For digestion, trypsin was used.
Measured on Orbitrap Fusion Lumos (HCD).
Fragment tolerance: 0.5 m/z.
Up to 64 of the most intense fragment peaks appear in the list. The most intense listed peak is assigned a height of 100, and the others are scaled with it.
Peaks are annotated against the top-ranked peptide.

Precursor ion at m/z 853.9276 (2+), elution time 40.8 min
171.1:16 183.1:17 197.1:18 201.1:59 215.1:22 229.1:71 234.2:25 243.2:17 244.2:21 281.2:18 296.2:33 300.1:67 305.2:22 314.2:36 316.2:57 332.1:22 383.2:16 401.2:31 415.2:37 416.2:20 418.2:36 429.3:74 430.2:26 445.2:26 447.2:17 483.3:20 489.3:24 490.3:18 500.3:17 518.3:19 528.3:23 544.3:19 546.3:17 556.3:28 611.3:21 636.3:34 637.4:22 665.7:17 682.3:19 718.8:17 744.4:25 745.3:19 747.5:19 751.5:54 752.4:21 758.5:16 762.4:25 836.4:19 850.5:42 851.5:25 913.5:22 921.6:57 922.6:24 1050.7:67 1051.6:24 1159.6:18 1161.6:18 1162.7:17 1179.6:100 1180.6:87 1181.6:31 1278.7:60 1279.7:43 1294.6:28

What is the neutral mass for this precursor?
From (m/z − 1.00728) × 2 we get 1705.841 Da.

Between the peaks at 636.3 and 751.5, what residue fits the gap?
The gap equals 115.2 and corresponds to aspartate (D), which has a residue mass of 115.0.

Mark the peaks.
| m/z | ion |
|---|---|
| 1179.6 | y11 |
| 1180.6 | y11 isotope |
| 429.3 | b4 |
| 229.1 | b2 |
| 300.1 | b3 |
| 1050.7 | y10 |
| 1278.7 | y12 |
| 201.1 | a2 |
| 921.6 | y9 |
| 751.5 | y7 |
| 1279.7 | y12 isotope |
| 850.5 | y8 |
| 418.2 | y4 |
| 636.3 | y6 |
| 430.2 | b4 isotope |
| 234.2 | y2 |
| 851.5 | y8 isotope |
| 922.6 | y9 isotope |
| 1051.6 | y10 isotope |
| 489.3 | y5 |
| 528.3 | b5 |
| 305.2 | y3 |
| 752.4 | y7 isotope |
| 1161.6 | y11-H2O |
| 500.3 | a5 |

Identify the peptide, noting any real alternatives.
IDAEVEEAVDFALASK, 0.99

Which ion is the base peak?
m/z 1179.6 is due to y11, that is, the last 11 residues (EEAVDFALASK), charge 1+.